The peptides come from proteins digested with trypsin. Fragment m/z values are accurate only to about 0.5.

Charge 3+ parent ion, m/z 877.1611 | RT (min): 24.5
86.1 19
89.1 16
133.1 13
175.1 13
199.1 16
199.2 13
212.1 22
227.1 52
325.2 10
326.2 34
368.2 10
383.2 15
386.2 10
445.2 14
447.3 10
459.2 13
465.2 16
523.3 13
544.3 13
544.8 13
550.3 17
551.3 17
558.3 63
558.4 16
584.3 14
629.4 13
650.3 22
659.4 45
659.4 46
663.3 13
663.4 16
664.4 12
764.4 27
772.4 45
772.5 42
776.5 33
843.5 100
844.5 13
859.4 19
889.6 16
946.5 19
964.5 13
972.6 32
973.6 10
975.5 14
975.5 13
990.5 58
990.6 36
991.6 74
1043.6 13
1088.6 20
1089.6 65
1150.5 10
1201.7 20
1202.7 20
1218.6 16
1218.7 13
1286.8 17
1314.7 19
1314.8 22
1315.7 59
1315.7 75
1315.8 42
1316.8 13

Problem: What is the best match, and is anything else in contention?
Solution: LLPTTHLLTPNLPEVFALTGVQVR (confidence 99%)

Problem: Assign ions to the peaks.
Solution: L/I immonium = 86.1; y1 = 175.1; a2 = 199.1; b2 = 227.1; b8^2 = 445.2; b10^2 = 544.3; y5 = 558.3; y6 = 659.4; b6 = 663.4; y7 = 772.4; b7 = 776.5; y8 = 843.5; y8+i = 844.5; b8 = 889.6; b9-H2O or y9-H2O = 972.6; y9 or b9 = 990.5; y19-H2O^2 = 1043.6; y10 = 1089.6; b11 = 1201.7; y11 = 1218.6; b12 = 1314.8; y12 = 1315.7

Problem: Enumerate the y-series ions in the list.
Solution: y1, y5, y6, y7, y8, y10, y11 and y12.

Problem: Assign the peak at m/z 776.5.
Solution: The peak at m/z 776.5 belongs to b7, i.e. the first 7 residues (LLPTTHL), charge 1+.